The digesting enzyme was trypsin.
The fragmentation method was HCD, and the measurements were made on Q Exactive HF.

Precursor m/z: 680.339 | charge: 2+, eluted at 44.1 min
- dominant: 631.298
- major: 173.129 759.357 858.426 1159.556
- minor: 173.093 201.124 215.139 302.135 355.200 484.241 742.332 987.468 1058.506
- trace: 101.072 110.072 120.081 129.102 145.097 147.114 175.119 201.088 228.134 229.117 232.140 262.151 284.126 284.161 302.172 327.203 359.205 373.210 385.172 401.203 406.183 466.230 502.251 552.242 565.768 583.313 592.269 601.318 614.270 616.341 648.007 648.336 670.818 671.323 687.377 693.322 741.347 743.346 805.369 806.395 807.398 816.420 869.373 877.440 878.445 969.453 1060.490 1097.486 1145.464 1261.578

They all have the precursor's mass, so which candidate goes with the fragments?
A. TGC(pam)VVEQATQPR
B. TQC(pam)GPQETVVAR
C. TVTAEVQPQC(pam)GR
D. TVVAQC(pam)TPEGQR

TVTAEVQPQC(pam)GR, option C. b and y ions matched to peaks: 1 for A, 1 for B, 14 for C and 4 for D.

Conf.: 90%
Fragment ions: 631.298 (y5), 173.129 (a2), 759.357 (y6), 1159.556 (y10), 858.426 (y7), 201.124 (b2), 987.468 (y8), 1058.506 (y9), 302.135 (internal TAE), 484.241 (b5-H2O), 355.200 (b4-H2O), 173.093 (internal TA), 742.332 (y6-NH3), 401.203 (internal VTAE), 502.251 (b5), 284.161 (b3-H2O), 302.172 (b3), 175.119 (y1), 373.210 (b4), 145.097 (internal TA-CO), 583.313 (b6-H2O), 614.270 (y5-NH3), 406.183 (y3), 232.140 (y2), 101.072 (immonium Q), 228.134 (internal VQ), 601.318 (b6), 969.453 (y8-H2O), 201.088 (internal AE), 229.117 (internal EV), 284.126 (internal TAE-H2O)